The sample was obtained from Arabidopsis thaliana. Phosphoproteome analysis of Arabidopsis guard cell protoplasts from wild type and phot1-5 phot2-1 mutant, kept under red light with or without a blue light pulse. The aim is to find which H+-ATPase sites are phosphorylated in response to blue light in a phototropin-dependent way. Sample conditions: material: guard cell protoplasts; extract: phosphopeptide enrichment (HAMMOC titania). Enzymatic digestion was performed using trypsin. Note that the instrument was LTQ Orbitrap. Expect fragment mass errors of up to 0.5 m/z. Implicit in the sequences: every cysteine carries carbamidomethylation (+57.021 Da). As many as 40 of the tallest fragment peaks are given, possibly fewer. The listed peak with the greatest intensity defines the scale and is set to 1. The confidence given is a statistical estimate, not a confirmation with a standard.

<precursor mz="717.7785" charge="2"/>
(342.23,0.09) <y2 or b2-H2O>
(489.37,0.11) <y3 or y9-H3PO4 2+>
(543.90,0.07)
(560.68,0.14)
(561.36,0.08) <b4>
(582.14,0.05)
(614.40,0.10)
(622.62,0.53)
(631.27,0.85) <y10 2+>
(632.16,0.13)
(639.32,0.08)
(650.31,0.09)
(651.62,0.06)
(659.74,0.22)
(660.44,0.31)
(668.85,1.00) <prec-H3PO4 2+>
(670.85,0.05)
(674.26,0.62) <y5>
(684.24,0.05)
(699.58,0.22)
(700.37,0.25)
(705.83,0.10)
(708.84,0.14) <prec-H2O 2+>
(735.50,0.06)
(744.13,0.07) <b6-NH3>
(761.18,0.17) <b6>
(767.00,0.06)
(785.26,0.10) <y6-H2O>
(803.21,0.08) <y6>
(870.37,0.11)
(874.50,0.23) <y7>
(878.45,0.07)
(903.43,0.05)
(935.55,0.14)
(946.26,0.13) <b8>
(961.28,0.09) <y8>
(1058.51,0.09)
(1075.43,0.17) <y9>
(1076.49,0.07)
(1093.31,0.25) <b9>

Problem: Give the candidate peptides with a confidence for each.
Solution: [Acetyl]-MWNSAENAFS[Phospho]R
Match probability: 99%
Other possibilities: -

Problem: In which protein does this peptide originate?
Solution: ABC transporter G family member 32 (ABCG32, O81016), residues 1 to 11.

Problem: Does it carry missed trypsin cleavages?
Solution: No.

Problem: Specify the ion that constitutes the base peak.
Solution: The annotation at m/z 668.85 is prec-H3PO4 2+, which stands for the whole peptide after loss of phosphoric acid.

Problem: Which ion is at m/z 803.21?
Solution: m/z 803.21 is y6: the last 6 residues (ENAFSR), charge 1+.